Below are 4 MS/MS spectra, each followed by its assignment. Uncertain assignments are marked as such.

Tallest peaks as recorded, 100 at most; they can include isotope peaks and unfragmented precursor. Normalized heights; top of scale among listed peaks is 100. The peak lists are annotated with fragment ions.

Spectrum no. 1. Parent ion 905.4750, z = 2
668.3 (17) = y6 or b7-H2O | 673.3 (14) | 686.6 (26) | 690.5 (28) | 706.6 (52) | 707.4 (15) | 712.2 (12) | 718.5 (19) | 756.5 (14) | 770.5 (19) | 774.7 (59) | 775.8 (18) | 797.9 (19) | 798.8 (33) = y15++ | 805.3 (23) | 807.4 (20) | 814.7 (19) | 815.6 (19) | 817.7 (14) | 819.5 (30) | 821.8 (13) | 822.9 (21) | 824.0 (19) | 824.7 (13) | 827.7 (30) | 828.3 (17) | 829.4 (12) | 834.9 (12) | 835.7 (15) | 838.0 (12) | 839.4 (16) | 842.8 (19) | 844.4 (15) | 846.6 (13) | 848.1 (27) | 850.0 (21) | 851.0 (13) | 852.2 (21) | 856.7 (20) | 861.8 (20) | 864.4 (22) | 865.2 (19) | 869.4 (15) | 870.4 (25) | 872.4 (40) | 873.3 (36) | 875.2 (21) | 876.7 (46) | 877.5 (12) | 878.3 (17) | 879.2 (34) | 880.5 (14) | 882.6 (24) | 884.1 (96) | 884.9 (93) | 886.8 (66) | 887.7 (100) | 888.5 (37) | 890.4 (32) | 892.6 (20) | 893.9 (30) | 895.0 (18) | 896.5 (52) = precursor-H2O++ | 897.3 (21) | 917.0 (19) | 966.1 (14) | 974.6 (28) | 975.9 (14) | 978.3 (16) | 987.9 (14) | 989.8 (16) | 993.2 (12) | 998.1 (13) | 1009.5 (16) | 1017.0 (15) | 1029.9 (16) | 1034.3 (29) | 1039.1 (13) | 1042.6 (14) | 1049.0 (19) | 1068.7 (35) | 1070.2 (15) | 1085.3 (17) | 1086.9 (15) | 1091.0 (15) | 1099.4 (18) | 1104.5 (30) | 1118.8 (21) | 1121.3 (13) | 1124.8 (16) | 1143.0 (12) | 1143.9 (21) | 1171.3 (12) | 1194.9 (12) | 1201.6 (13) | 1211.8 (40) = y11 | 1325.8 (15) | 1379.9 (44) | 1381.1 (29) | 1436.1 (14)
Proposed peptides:
* LTGDVISHTAFGTSYLK: 75%
* ITGDVISHTAFGTSYLK: 15%

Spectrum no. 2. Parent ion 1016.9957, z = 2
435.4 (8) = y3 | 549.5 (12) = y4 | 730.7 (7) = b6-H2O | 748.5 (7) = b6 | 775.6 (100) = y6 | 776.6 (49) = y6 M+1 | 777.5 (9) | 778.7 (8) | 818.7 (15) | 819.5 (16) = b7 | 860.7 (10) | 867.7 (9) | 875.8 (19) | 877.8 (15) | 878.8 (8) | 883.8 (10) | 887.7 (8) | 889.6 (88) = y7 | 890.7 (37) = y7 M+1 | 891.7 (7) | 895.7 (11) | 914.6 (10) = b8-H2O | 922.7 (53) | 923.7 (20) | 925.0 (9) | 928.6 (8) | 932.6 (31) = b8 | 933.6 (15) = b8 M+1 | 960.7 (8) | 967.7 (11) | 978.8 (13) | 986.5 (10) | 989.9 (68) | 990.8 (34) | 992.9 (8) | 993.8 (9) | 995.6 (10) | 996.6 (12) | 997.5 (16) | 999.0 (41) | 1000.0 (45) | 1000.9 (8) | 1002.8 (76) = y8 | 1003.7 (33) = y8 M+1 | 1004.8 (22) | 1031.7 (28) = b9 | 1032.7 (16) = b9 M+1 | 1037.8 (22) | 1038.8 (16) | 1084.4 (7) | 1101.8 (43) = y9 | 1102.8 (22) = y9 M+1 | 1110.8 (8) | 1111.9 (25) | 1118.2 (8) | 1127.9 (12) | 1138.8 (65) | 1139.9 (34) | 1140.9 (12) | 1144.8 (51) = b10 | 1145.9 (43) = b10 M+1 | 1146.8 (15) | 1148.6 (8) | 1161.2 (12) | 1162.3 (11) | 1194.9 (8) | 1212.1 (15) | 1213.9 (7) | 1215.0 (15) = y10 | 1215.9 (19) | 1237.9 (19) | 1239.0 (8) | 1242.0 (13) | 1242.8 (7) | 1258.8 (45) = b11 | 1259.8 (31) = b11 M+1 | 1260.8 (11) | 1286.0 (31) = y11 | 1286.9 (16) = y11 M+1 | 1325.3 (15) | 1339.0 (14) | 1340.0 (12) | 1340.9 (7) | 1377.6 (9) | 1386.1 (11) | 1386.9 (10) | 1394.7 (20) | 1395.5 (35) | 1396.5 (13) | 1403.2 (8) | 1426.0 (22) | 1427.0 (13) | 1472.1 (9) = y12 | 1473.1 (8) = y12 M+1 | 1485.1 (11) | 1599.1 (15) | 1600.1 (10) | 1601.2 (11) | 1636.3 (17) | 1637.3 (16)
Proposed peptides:
* M[+15.9949]DADLWALVLNPENPYR: 99%

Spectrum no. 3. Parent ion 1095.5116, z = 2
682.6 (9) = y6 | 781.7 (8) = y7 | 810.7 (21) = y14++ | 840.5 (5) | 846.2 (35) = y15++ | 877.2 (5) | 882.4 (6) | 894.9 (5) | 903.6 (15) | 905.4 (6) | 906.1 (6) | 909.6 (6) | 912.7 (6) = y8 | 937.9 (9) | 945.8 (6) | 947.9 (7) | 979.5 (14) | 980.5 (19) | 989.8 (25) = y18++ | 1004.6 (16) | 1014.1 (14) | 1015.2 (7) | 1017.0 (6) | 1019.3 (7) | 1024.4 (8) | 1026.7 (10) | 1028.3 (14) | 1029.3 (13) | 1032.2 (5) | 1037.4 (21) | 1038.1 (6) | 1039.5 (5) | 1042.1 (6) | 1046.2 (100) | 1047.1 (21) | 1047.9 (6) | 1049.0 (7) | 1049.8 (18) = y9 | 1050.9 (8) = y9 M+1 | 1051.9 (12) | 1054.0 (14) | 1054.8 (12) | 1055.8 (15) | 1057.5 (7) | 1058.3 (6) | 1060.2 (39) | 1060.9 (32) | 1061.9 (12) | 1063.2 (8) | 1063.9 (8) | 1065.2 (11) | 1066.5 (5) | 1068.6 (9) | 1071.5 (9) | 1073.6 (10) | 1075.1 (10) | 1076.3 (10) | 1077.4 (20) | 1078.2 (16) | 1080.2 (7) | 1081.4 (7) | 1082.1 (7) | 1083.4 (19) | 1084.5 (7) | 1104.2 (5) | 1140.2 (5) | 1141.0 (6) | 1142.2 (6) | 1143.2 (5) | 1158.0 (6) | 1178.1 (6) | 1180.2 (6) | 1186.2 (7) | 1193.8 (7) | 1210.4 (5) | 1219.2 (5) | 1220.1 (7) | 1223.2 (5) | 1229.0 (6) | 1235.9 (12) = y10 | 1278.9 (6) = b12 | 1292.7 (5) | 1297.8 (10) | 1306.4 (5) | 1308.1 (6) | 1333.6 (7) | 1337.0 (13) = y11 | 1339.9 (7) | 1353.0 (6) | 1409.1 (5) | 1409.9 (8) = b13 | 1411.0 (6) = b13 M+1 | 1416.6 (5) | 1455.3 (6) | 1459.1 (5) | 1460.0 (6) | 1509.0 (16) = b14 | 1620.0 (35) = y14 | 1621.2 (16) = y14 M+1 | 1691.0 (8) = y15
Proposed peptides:
* IVGDDAPGETWHMVFTTEGK: 99%

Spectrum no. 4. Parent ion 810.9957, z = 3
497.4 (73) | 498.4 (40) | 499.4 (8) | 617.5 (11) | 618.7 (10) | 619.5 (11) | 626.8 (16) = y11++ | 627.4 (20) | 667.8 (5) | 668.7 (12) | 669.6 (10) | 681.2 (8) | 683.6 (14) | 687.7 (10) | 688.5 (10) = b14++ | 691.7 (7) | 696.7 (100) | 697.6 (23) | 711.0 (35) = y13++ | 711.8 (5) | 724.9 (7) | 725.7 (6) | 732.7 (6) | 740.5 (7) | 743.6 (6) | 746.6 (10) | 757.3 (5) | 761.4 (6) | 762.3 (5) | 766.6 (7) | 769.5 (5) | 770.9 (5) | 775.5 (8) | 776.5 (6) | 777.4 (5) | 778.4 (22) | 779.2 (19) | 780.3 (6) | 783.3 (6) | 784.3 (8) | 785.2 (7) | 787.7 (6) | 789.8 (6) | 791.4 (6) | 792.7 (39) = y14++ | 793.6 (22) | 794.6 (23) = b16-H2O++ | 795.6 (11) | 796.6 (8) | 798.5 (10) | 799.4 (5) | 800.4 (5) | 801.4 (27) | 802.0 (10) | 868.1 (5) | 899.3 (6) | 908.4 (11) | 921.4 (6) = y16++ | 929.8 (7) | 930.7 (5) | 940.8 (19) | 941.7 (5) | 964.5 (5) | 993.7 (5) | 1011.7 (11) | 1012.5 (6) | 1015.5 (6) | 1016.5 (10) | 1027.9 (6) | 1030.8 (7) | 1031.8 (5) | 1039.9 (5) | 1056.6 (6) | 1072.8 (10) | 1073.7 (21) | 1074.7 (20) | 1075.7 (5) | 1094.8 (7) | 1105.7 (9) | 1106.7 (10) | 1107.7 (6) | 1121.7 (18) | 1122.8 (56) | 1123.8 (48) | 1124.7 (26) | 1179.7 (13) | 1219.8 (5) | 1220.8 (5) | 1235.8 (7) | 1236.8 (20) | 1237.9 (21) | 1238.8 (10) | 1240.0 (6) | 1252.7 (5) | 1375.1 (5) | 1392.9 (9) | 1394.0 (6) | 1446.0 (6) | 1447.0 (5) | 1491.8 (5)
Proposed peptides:
* AASSDSAEEYPAPVDDGYDDDNK: 90%

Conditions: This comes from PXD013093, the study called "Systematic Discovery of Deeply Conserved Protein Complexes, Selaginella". Species of origin: Selaginella moellendorffii. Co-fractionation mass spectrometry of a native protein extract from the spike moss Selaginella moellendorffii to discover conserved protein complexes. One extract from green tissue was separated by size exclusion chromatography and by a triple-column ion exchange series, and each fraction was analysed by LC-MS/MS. Peptides were generated by digestion with trypsin. Spectrometer: Orbitrap Fusion Lumos. Fragment m/z values are accurate only to about 0.5.